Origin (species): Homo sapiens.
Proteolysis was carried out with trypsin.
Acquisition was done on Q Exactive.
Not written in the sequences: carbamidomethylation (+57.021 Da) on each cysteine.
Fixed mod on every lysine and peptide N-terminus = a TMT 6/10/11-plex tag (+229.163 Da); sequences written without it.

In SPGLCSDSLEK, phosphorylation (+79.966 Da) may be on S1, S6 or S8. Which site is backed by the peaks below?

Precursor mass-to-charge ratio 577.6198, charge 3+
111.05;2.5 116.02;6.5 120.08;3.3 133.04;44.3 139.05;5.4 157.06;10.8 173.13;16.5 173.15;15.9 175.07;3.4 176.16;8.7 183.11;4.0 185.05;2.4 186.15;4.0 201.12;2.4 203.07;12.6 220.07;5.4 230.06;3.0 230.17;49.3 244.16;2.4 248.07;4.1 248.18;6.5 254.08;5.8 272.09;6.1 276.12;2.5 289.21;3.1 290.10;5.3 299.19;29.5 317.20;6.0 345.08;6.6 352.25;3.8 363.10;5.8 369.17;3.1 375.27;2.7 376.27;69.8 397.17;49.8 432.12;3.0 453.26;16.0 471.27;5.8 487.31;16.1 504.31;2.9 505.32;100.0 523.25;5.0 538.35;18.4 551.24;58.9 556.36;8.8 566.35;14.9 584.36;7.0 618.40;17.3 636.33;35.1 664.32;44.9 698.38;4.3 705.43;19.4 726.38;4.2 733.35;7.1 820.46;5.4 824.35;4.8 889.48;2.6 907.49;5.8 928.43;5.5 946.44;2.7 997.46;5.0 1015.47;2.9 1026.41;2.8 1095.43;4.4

A fit to b1 at 397.17, b3 at 551.24 and b4 at 664.32 is obtained with S1 and not with S6. The ions b1 at 397.17, b3 at 551.24 and b4 at 664.32 fit S1 and not S8. The modified residue is S1: S[Phospho]PGLCSDSLEK.

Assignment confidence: 99%
Fragment ions: 505.32 (y2), 376.27 (y1), 551.24 (b3), 397.17 (b1), 230.17 (tag ion), 664.32 (b4), 133.04 (Imm-C(cam)), 636.33 (a4), 705.43 (y4), 618.40 (y3), 173.13 (int(SL-CO)), 487.31 (y2-H2O), 453.26 (b3-H3PO4), 566.35 (b4-H3PO4), 203.07 (int(SD)), 345.08 (int(CSD-H2O)), 272.09 (int(SDS-H2O)), 907.49 (y6), 363.10 (int(CSD)), 928.43 (b7-H3PO4), 820.46 (y5), 220.07 (int(CS-CO)), 290.10 (int(SDS)), 523.25 (a3), 824.35 (b5), 1095.43 (b8-H2O), 726.38 (b5-H3PO4), 248.07 (int(CS)), 183.11 (int(SL-H2O)), 175.07 (int(SD-CO)), 369.17 (a1), 230.06 (int(CS-H2O)), 1015.47 (b8-H3PO4), 1026.41 (b7), 889.48 (y6-H2O), 201.12 (int(SL)), 244.16 (y2-H2O^2+), 185.05 (int(SD-H2O))